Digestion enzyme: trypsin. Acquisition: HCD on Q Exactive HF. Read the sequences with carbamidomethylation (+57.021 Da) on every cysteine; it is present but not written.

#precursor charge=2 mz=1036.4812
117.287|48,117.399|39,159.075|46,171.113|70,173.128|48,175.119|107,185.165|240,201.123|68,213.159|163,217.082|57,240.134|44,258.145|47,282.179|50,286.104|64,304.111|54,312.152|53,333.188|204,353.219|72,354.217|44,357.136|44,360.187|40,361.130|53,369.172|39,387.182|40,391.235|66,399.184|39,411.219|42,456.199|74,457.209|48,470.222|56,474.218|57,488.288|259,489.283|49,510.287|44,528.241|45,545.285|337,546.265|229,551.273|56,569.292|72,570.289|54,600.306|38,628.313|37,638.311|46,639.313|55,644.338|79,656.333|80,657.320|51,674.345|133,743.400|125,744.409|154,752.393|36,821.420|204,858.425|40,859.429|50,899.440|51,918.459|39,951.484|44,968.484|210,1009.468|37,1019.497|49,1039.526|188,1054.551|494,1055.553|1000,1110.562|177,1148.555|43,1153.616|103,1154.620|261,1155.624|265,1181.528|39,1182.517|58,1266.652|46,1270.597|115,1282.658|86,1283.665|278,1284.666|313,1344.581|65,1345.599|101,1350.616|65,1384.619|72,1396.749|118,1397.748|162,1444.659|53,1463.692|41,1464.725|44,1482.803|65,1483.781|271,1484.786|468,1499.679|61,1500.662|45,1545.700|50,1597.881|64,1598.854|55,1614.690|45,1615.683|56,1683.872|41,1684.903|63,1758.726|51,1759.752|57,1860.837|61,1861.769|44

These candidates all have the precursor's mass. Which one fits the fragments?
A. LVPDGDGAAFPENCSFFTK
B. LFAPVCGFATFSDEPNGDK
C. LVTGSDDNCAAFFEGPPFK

C, namely LVTGSDDNCAAFFEGPPFK.

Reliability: 0.99
What each peak is:
| m/z | ion |
|---|---|
| 391.235 | y(3) |
| 488.288 | y(4) |
| 674.345 | y(6) |
| 821.420 | y(7) |
| 968.484 | y(8) |
| 1039.526 | y(9) |
| 1110.562 | y(10) |
| 1270.597 | y(11) |
| 1384.619 | y(12) |
| 1499.679 | y(13) |
| 1614.690 | y(14) |
| 1758.726 | y(16) |
| 213.159 | b(2) |
| 656.333 | y(6)-H2O |
| 657.320 | y(6)-NH3 |
| 353.219 | b(4)-H2O |
| 185.165 | a(2) |
| 1615.683 | y(14) iso1 |
Probably co-isolated: VASESISLEVPVDVVPDSAR (2+), giving b(2) 171.113, y(1) 175.119, b(3) 258.145, y(3) 333.188, b(5) 474.218, y(6) 644.338, y(7) 743.400, y(10) 1054.551, y(11) 1153.616, y(12) 1282.658